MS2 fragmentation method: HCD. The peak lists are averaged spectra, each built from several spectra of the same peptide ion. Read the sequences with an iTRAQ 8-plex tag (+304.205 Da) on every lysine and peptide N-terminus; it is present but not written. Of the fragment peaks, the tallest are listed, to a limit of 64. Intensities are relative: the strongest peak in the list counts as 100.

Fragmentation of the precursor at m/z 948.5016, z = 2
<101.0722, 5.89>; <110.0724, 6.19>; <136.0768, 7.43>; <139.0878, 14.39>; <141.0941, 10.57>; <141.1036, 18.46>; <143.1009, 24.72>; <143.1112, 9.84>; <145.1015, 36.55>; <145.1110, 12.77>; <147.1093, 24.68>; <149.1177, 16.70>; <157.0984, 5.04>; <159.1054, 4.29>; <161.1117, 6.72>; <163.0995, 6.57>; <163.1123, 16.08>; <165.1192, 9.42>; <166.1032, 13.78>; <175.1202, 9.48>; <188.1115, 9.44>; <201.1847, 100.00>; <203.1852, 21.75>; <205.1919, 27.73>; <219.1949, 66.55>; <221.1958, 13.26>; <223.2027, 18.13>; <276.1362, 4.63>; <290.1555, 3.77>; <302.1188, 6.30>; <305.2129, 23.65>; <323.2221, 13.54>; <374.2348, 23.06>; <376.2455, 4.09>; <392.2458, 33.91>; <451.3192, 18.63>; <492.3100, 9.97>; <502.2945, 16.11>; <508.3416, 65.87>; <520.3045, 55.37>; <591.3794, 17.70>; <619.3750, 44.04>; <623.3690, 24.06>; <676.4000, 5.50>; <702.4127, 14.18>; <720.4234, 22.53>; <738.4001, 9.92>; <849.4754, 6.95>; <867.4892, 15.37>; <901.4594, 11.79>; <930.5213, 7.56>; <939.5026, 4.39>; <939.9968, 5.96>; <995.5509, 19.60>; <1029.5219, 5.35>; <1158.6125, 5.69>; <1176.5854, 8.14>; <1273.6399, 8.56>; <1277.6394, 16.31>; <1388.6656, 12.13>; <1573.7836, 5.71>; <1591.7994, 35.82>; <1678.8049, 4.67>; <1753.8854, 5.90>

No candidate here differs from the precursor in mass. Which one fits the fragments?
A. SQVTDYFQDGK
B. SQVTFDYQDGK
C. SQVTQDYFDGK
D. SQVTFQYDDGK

D fits best. In terms of matched b and y ions, the counts are 11 for A, 13 for B, 11 for C and 17 for D.

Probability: 99%
Peak annotations: 101.0722 [imm. Q], 136.0768 [imm. Y], 276.1362 [int FQ], 305.2129 [intact tag], 392.2458 [b1+], 451.3192 [y1+], 492.3100 [a2+], 502.2945 [b2-H2O+], 508.3416 [y2+], 520.3045 [b2+], 591.3794 [a3+], 619.3750 [b3+], 623.3690 [y3+], 702.4127 [b4-H2O+], 720.4234 [b4+], 738.4001 [y4+], 849.4754 [b5-H2O+], 867.4892 [b5+], 901.4594 [y5+], 939.5026 [precursor-H2O++], 939.9968 [precursor-NH3++], 995.5509 [b6+], 1029.5219 [y6+], 1158.6125 [b7+], 1176.5854 [y7+], 1273.6399 [b8+], 1277.6394 [y8+], 1388.6656 [b9+]